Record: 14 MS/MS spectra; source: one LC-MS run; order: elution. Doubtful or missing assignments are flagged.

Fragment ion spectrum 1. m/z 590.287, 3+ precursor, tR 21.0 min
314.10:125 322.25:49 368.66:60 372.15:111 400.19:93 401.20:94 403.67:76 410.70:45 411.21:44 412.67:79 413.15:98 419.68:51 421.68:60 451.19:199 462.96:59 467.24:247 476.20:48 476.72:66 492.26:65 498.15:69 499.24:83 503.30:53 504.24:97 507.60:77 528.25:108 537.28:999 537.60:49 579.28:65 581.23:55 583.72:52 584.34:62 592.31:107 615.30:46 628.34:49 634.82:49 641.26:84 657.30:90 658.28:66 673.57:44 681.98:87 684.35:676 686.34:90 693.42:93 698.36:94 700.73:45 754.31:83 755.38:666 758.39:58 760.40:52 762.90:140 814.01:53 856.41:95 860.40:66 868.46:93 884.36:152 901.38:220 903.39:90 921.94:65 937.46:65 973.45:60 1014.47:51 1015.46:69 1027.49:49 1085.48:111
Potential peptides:
- (+43.01)-SNEQRQDIAFAYQR: 80%
- something unlisted: 20%
Neutral mass: 1767.839 Da
Labelled peaks: 537.28 is y4, 684.35 is y5, 755.38 is y6, 868.46 is y7, 492.26 is y8²⁺, 698.36 is y11²⁺, 658.28 is b5, 901.38 is b7, 451.19 is b7²⁺, 1014.47 is b8, 1085.48 is b9, 641.26 is b5-NH3, 884.36 is b7-NH3, 372.15 is int(NEQ), 400.19 is int(RQD), 528.25 is int(NEQR)

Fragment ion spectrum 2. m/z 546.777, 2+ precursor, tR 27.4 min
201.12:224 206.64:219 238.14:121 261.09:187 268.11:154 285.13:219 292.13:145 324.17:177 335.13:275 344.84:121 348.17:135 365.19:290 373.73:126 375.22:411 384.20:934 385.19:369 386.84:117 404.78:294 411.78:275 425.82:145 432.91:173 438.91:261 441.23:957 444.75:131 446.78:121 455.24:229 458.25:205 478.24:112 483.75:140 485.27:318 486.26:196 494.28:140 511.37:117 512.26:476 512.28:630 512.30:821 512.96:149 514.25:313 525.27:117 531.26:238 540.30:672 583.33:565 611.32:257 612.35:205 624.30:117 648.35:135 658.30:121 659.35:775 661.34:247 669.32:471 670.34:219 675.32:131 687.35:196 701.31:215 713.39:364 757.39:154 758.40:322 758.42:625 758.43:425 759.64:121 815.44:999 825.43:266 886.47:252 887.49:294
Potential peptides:
- (+43.01)-YAGVFHVEK: 85%
- something unlisted: 15%
Bond coverage: 6 of 8; Neutral mass: 1091.539 Da
Labelled peaks: 375.22 is y3, 512.28 is y4, 659.35 is y5, 758.42 is y6, 815.44 is y7, 886.47 is y8, 335.13 is b3, 384.20 is int(VFH), 441.23 is int(GVFH)

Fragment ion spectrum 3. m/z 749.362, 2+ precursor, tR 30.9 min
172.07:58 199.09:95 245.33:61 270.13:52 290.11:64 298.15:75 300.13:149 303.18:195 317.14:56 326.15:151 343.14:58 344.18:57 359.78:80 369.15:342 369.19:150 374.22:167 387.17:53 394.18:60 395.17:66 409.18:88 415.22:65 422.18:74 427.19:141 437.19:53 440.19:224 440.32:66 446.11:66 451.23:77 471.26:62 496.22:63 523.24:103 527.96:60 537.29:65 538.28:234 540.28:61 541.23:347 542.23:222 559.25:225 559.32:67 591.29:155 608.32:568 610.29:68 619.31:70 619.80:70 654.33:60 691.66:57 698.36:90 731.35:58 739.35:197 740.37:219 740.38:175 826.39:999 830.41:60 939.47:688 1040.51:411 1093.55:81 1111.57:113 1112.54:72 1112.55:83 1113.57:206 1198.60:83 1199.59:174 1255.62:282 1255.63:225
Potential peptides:
- (+43.01)-AGAGSATLSMAYAGAR: 80%
- something unlisted: 20%
Neutral mass: 1496.709 Da
Labelled peaks: 303.18 is y3, 374.22 is y4, 537.29 is y5, 608.32 is y6, 739.35 is y7, 826.39 is y8, 939.47 is y9, 1040.51 is y10, 1111.57 is y11, 1198.60 is y12, 1255.62 is y13, 300.13 is b4, 387.17 is b5, 559.25 is b7, 591.29 is y6-NH3, 1093.55 is y11-H2O, 619.31 is y13-H2O²⁺, 619.80 is y13-NH3²⁺, 369.15 is b5-H2O, 440.19 is b6-H2O, 541.23 is b7-H2O, 654.33 is b8-H2O, 740.37 is precursor-H2O²⁺

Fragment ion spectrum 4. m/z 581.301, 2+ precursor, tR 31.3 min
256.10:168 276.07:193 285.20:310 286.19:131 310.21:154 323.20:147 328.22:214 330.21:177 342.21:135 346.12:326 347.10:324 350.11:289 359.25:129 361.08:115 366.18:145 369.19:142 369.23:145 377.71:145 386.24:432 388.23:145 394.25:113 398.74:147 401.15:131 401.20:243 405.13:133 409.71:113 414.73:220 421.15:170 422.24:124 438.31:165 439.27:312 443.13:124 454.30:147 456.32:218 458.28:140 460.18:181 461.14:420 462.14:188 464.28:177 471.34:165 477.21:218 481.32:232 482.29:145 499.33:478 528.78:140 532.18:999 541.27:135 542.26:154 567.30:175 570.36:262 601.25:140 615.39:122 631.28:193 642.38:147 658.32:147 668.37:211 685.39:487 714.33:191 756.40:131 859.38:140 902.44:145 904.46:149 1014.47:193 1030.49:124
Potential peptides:
- K(+43.01)ITIADC(+57.02)GQI: 45%
- (+43.01)-KITIADC(+57.02)GQI: 45%
Neutral mass: 1160.587 Da
Labelled peaks for the first candidate: 477.21 is y4, 285.20 is b2, 386.24 is b3, 499.33 is b4, 570.36 is b5, 685.39 is b6, 902.44 is b8, 1030.49 is b9, 460.18 is y4-NH3, 859.38 is y8-H2O, 481.32 is b4-H2O, 668.37 is b6-NH3, 310.21 is int(ITI-H2O), 328.22 is int(ITI), 346.12 is int(C(+57.02)GQ), 347.10 is int(ADC(+57.02)), 461.14 is int(DC(+57.02)GQ)

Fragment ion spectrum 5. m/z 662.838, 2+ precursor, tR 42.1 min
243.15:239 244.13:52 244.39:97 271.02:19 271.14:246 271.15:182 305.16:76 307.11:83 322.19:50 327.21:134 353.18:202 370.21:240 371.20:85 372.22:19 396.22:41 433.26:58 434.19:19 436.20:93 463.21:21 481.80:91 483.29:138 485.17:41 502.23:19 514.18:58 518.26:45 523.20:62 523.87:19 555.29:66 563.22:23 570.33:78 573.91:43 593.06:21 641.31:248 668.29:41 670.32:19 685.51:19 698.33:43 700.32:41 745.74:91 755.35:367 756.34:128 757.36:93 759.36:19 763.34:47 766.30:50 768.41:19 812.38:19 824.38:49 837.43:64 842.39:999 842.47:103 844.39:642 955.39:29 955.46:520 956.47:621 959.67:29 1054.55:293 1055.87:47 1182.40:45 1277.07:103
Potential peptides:
- (+43.01)-NIVLSGGSTMFR: 80%
- something unlisted: 20%
Neutral mass: 1323.661 Da
Labelled peaks: 322.19 is y2, 641.31 is y5, 698.33 is y6, 755.35 is y7, 842.39 is y8, 955.46 is y9, 1054.55 is y10, 271.14 is b2, 370.21 is b3, 483.29 is b4, 570.33 is b5, 305.16 is y2-NH3, 436.20 is y3-NH3, 824.38 is y8-H2O, 353.18 is b3-NH3, 243.15 is a2, 956.47 is y9 isotope

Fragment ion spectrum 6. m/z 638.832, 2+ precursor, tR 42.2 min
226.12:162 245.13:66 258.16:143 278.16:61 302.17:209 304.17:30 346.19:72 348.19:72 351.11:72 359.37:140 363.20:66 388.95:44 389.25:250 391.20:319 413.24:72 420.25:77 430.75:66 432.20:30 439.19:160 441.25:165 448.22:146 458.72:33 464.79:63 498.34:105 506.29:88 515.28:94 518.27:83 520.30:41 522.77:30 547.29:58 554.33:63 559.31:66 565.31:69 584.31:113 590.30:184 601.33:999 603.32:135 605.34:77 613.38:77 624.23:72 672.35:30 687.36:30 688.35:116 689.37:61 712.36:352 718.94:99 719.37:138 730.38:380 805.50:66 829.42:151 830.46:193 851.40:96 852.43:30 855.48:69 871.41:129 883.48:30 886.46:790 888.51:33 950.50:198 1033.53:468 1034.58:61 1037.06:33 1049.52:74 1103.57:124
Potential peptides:
- (+43.01)-TVFGVEPDLTR: 90%
Bond coverage: 6 of 10; Neutral mass: 1275.649 Da
Labelled peaks: 389.25 is y3, 601.33 is y5, 730.38 is y6, 886.46 is y8, 1033.53 is y9, 391.20 is b3, 448.22 is b4, 547.29 is b5, 584.31 is y5-NH3, 712.36 is y6-H2O, 226.12 is b2-H2O, 363.20 is a3, 304.17 is int(VFG)

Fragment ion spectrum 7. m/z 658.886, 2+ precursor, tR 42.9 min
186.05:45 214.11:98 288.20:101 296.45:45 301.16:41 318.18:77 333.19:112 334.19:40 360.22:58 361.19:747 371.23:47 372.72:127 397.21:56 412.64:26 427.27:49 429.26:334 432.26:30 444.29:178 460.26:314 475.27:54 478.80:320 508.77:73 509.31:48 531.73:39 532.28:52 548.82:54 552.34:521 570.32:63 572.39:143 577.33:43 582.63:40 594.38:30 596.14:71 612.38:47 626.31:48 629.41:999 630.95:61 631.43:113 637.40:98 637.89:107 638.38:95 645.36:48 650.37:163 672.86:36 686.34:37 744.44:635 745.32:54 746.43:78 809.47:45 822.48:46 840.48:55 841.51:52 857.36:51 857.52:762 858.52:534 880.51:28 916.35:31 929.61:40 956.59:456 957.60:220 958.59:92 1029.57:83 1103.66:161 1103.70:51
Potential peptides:
- (+43.01)-GLFVIDGKGVLR: 85%
- something unlisted: 15%
Bond coverage: 8 of 11; Neutral mass: 1315.757 Da
Labelled peaks: 288.20 is y2, 444.29 is y4, 572.39 is y5, 629.41 is y6, 744.44 is y7, 372.72 is y7²⁺, 857.52 is y8, 429.26 is y8²⁺, 956.59 is y9, 478.80 is y9²⁺, 1103.66 is y10, 552.34 is y10²⁺, 361.19 is b3, 460.26 is b4, 1029.57 is b10, 427.27 is y4-NH3, 612.38 is y6-NH3, 840.48 is y8-NH3, 333.19 is a3, 432.26 is a4, 650.37 is precursor-NH3²⁺

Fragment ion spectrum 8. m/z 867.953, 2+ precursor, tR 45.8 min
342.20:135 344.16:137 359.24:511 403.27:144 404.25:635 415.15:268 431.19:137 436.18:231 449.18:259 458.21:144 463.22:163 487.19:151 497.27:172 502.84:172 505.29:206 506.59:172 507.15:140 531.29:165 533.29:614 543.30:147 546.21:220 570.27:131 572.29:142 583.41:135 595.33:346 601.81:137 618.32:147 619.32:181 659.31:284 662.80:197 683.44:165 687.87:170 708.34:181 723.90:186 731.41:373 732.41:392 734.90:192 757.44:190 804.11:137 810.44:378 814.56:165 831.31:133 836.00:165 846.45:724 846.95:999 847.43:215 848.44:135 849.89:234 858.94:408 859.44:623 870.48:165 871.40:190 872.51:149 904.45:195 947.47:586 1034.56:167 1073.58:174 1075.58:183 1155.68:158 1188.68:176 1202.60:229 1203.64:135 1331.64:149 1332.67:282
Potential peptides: unassigned
Neutral mass: 1733.891 Da

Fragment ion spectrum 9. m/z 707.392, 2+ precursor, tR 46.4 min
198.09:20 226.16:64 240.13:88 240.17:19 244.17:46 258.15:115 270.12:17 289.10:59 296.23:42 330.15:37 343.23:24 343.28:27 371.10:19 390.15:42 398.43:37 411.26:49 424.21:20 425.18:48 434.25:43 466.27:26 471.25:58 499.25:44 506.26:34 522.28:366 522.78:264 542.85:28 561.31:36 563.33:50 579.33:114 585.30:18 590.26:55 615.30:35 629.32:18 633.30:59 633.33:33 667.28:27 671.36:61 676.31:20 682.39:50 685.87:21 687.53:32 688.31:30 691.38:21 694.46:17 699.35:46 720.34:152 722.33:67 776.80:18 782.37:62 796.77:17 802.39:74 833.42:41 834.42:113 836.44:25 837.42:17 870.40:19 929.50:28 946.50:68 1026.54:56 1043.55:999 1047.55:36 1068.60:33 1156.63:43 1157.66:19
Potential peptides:
- (+43.01)-TIIPLISQC(+57.02)TPK: 85%
- something unlisted: 15%
Bond coverage: 7 of 11; Neutral mass: 1412.769 Da
Labelled peaks: 244.17 is y2, 633.30 is y5, 720.34 is y6, 833.42 is y7, 946.50 is y8, 1043.55 is y9, 522.28 is y9²⁺, 1156.63 is y10, 258.15 is b2, 694.46 is b6, 226.16 is y2-H2O, 615.30 is y5-H2O, 1026.54 is y9-NH3, 240.13 is b2-H2O, 343.23 is a3, 411.26 is int(PLIS), 699.35 is int(PLISQC(+57.02))

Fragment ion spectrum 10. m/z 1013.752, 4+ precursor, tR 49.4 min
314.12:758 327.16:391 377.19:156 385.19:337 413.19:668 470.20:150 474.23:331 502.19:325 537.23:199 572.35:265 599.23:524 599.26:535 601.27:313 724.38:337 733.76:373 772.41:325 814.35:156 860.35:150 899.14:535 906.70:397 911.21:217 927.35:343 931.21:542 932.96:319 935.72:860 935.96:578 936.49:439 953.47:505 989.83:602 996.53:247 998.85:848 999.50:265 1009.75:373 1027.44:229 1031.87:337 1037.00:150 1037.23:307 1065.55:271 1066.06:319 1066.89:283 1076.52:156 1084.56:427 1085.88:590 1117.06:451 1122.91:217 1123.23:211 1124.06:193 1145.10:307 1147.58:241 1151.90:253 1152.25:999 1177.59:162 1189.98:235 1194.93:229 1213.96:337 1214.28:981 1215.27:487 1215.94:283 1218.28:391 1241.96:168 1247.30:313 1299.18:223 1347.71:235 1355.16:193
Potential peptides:
- C(+39.99)VAVGESDGSIWNPDGIDPKELEDFKLQHGTILGFPK: 40%
- something unlisted: 60%
Neutral mass: 4050.979 Da
Labelled peaks: 1299.18 is y23²⁺, 1347.71 is y24²⁺, 998.85 is y26³⁺, 1065.55 is y28³⁺, 1084.56 is y29³⁺, 1122.91 is y30³⁺, 1151.90 is y31³⁺, 1194.93 is y32³⁺, 1213.96 is y33³⁺, 314.12 is b3, 413.19 is b4, 470.20 is b5, 599.26 is b6, 927.35 is b10-H2O, 1214.28 is y33³⁺ isotope

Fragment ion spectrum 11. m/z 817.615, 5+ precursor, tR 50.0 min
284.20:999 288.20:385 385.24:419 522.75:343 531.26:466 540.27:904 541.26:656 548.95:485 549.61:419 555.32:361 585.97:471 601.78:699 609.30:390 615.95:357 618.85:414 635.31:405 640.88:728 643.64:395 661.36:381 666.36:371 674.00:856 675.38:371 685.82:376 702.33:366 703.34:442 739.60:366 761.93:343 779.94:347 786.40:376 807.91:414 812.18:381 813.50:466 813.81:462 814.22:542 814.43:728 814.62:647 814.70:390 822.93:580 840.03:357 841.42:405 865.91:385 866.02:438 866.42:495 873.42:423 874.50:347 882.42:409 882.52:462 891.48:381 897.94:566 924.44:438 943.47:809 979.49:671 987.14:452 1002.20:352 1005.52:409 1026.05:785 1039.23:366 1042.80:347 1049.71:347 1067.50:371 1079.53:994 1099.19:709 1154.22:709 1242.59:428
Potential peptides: no reliable match
Neutral mass: 4083.039 Da

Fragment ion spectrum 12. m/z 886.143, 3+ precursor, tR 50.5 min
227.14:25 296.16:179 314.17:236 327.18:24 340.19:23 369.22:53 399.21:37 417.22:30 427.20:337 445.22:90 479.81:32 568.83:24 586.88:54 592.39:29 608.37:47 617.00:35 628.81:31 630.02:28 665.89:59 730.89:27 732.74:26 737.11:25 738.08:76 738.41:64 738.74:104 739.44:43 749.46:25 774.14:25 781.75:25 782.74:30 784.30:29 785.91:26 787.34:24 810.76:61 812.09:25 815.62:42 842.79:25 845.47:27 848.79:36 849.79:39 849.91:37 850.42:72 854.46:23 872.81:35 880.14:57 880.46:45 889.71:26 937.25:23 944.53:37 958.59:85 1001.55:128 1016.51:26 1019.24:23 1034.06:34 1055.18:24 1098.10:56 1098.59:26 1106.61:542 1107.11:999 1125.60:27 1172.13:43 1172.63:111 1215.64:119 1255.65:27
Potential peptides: no peptide assigned
Neutral mass: 2655.407 Da

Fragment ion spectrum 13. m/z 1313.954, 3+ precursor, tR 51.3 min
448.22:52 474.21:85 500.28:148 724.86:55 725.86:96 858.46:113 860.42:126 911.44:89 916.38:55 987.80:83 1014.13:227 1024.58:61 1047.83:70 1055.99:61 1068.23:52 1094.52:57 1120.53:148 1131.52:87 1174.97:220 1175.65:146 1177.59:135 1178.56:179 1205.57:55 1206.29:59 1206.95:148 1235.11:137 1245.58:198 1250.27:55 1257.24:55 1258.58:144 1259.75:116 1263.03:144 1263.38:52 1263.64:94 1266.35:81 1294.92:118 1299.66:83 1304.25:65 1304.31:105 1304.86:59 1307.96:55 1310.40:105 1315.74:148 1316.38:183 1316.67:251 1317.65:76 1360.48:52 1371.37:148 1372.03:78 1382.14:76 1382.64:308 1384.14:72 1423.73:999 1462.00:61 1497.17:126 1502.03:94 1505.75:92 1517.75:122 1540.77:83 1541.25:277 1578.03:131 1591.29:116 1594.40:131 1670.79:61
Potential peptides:
- IGYNPDTVAFVPISGWN(+0.98)GDNMLEPSANMPWFKGWK: 35%
- IGYNPDTVAFVPISGWNGDN(+0.98)MLEPSANMPWFKGWK: 15%
- something unlisted: 50%
Neutral mass: 3938.840 Da
Labelled peaks for the first candidate: 724.86 is y12²⁺, 911.44 is y15²⁺, 1382.14 is y24²⁺, 448.22 is b4, 860.42 is b8, 1177.59 is b11, 1307.96 is precursor-H2O³⁺

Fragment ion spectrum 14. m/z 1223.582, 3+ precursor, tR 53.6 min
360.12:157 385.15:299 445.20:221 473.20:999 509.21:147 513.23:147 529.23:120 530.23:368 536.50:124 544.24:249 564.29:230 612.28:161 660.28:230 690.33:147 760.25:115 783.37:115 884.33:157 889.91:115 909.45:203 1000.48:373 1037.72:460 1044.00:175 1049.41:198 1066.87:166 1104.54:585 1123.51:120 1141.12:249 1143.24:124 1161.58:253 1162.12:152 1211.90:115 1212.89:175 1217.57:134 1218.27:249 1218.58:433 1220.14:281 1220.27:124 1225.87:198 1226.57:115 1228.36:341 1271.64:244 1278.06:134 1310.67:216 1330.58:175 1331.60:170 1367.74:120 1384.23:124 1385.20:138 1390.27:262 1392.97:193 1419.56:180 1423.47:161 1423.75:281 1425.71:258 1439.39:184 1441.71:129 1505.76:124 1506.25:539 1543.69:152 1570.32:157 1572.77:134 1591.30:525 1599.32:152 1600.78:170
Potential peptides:
- FN(-17.03)DLGEENFQGLVLIAFSQYLQQC(+57.02)PFDEHVK: 35%
- something unlisted: 65%
Neutral mass: 3667.724 Da
Labelled peaks: 889.91 is y14²⁺, 1161.58 is y19²⁺, 1310.67 is y22²⁺, 1505.76 is y25²⁺, 360.12 is b3, 473.20 is b4, 530.23 is b5, 1049.41 is b9, 884.33 is b8-H2O, 1330.58 is b12-NH3, 445.20 is a4, 1217.57 is precursor-H2O³⁺

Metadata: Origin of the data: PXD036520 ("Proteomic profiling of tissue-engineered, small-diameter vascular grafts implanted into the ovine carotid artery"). The biological source of the sample is Ovis aries. Enzymatic digestion was performed using trypsin. The spectra were recorded on timsTOF Pro.